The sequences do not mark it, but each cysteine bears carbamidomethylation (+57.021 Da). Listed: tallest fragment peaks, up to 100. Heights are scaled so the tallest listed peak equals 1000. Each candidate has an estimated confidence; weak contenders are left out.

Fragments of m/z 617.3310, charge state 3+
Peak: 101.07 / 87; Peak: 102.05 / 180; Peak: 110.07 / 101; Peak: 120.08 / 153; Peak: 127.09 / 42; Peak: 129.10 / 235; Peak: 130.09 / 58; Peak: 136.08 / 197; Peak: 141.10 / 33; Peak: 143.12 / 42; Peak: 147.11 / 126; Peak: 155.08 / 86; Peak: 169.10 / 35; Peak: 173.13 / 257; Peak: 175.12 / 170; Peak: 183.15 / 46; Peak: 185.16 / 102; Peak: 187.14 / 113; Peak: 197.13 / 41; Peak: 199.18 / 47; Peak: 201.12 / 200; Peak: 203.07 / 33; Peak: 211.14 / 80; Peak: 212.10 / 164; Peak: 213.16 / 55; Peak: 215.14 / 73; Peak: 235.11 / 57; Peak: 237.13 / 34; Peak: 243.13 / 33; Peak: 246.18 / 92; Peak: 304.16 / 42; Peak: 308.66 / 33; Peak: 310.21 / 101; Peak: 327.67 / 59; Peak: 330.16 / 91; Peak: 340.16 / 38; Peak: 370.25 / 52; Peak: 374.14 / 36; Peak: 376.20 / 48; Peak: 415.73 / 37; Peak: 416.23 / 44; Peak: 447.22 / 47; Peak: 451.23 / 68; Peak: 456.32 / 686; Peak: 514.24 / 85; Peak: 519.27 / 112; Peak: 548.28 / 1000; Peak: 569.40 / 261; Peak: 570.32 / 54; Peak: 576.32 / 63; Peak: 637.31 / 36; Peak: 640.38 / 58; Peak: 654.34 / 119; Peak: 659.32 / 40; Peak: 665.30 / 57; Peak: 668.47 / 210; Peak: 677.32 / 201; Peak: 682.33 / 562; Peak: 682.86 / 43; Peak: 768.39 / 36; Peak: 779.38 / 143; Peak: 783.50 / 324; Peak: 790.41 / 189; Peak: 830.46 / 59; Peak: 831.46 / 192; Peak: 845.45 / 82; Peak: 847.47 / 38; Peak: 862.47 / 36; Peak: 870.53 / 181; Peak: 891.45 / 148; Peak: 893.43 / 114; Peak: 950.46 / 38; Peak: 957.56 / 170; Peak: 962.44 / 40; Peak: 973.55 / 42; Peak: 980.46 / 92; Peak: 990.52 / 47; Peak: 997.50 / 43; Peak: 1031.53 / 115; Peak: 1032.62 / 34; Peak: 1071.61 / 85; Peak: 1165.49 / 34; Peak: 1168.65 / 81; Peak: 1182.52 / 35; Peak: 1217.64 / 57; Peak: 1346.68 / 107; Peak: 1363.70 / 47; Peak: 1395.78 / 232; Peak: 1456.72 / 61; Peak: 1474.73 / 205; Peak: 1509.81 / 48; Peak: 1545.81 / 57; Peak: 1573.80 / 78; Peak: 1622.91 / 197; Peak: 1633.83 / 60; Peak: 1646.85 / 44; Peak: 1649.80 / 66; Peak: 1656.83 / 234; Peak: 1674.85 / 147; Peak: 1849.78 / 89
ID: APHVNYPNSSDVIPLVK
Match confidence: 0.99
Bond coverage: 12 of 16
Marked peaks:
Imm-H: 110.07
y1-H2O: 129.10
y1-NH3: 130.09
Imm-Y: 136.08
a2: 141.10
y1: 147.11
b2: 169.10
y2: 246.18
internal VIP: 310.21
b8++: 447.22
y4: 456.32
internal HVNY: 514.24
b5: 519.27
y5: 569.40
y11-NH3++: 576.32
a6: 654.34
b6-NH3: 665.30
y6: 668.47
b6: 682.33
b7: 779.38
y7: 783.50
y8: 870.53
b8: 893.43
y9: 957.56
b9-H2O: 962.44
b9: 980.46
y10: 1071.61
b11-NH3: 1165.49
y11: 1168.65
b11: 1182.52

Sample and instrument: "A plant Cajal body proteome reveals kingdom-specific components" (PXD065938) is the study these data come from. Source species: Nicotiana benthamiana. Conditions of this sample: material: leaf nuclear fractions and isolated Cajal bodies; extract: fluorescence-activated sorted nuclei and particles, crosslink reversed; method: label-free, Orbitrap Exploris 480, top20 HCD; pooled peak list. Proteins were digested with trypsin. Fragment peaks have been charge-reduced to 1+ wherever their charge could be determined.